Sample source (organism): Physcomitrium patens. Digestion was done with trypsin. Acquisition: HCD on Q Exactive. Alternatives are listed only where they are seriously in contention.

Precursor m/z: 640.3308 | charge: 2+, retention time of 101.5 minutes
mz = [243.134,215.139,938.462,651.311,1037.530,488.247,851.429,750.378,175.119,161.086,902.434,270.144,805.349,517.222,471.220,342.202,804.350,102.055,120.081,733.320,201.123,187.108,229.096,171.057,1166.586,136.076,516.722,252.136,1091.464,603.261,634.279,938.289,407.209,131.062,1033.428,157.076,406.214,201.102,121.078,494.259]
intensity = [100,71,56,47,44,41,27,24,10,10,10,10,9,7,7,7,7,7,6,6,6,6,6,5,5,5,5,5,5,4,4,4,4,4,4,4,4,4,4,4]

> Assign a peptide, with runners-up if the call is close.
LEVSTVYPSER
ID confidence: 99%

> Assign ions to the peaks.
243.13 = b2+ | 215.14 = a2+ | 938.46 = y8+ | 651.31 = y5+ | 1037.53 = y9+ | 488.25 = y4+ | 851.43 = y7+ | 750.38 = y6+ | 175.12 = y1+ | 471.22 = y4-NH3+ | 342.20 = b3+ | 102.06 = E immonium | 201.12 = internal TV | 187.11 = internal VS | 1166.59 = y10+ | 136.08 = Y immonium | 634.28 = y5-NH3+

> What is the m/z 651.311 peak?
The peak at m/z 651.311 is the ion y5+, which here means the last 5 residues (YPSER), charge 1+.